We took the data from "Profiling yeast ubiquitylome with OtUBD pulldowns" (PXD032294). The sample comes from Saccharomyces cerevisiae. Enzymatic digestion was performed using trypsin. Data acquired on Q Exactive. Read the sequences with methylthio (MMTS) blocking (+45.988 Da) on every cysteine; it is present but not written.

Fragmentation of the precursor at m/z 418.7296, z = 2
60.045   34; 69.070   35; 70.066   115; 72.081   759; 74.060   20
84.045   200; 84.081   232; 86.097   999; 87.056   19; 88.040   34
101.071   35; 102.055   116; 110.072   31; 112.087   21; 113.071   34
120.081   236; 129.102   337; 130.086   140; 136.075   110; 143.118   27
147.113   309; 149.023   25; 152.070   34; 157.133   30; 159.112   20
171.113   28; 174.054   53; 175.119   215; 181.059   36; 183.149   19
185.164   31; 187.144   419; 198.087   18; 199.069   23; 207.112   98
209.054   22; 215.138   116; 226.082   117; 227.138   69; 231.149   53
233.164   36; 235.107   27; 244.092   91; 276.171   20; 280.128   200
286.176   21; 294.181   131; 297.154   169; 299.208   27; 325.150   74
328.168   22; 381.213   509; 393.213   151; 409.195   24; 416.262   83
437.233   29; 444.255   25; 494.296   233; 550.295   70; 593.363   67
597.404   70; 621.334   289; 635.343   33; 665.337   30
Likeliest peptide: ENVISFK (confident, 99%)
Chemical formula: C38H61N9O12; Error: +0.8 ppm; Bonds covered: 5 of 6; From protein: rDNA transcriptional regulator POL5 (POL5, P39985); Location: 842-848; Taxon: Saccharomyces cerevisiae; Measured neutral mass: 835.445 Da
Annotated peaks:
m/z 86.097: Imm-L/I
m/z 72.081: Imm-V
m/z 381.213: y3
m/z 129.102: y1-H2O
m/z 147.113: y1
m/z 120.081: Imm-F
m/z 494.296: y4
m/z 84.081: Imm-K-NH3
m/z 84.045: Imm-E-H2O
m/z 130.086: y1-NH3
m/z 294.181: y2
m/z 226.082: b2-H2O
m/z 102.055: a1
m/z 207.112: internal-SF-CO
m/z 244.092: b2
m/z 325.150: b3-H2O
m/z 593.363: y5
m/z 60.045: Imm-S
m/z 235.107: internal-SF
m/z 276.171: y2-H2O
m/z 87.056: Imm-N